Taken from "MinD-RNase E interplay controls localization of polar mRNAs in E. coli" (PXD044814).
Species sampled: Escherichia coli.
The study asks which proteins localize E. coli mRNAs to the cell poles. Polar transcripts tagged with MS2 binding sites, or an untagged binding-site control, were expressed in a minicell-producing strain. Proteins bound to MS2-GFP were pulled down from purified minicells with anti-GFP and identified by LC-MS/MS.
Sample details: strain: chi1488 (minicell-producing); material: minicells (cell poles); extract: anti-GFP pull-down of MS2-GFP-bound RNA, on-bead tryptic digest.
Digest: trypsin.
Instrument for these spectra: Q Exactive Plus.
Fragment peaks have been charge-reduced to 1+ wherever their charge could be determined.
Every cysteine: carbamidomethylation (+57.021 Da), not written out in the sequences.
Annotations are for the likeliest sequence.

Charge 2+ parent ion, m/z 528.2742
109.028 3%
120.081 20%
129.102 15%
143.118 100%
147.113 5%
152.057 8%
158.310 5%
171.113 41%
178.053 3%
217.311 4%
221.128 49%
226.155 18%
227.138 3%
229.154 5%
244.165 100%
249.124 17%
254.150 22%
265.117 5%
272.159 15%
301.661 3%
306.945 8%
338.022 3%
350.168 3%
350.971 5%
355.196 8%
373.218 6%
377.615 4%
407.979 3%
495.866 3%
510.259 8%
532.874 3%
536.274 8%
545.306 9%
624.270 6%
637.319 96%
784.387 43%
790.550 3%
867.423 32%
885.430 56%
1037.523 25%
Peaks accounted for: 147.113 y1 +K | 244.165 y2 +P | 536.274 y4 +YE | 637.319 y5 +T | 784.387 y6 +F | 885.430 y7 +T | 171.113 b2 +GL | 272.159 b3 +T | 129.102 y1-H2O | 226.155 y2-H2O | 227.138 y2-NH3 | 355.196 y3-H2O | 867.423 y7-H2O | 254.150 b3-H2O | 143.118 a2 | 221.128 int TF-CO | 249.124 int TF | 265.117 int TY | 350.168 int TFT | 120.081 immonium F
Likeliest peptide: GLTFTYEPK
Estimated probability: 99%
Other contenders: none
Modified residues: none; Mass error: +0.3 ppm; Explained intensity: 85%; Cleavages seen: 6 of 8; Source protein: Tryptophanase (tnaA, Q8XB34); Protein's organism: Escherichia coli